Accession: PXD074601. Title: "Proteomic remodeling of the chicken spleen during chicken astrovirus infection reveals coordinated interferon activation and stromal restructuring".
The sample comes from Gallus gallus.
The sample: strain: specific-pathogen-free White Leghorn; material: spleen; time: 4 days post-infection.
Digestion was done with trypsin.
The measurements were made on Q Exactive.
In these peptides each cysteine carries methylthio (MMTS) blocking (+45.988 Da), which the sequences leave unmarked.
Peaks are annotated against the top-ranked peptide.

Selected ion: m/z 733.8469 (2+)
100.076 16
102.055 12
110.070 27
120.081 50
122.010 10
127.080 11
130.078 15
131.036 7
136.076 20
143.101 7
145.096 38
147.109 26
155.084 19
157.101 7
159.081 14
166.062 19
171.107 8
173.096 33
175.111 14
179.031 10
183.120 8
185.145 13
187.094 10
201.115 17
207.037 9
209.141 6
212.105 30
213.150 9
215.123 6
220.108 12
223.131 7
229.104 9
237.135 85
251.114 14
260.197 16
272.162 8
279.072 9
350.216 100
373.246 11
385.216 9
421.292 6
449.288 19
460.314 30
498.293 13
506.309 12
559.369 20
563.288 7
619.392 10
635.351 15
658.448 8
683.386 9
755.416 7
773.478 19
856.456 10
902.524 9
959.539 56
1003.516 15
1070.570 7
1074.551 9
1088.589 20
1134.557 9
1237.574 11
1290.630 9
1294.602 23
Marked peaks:
ion	m/z
y2	260.20
y4	460.31
y6	658.45
y7	773.48
y8	902.52
y9	959.54
y10	1088.59
y11	1237.57
y12	1294.60
y10-H2O	1070.57
b2-H2O	155.08
b3-H2O	212.11
a2	145.10
imm(E)	102.06
First choice: ATGCEGEDVVSLLK
Conf.: 99%
Mods: only the fixed ones; Calculated mass: 1465.6793 Da; Error: -0.0 ppm; Source protein: Hexokinase-2 (HK2, A0A8V0ZAR2); Position in protein: 958-971; Organism: Gallus gallus; Observed mass: 1465.679 Da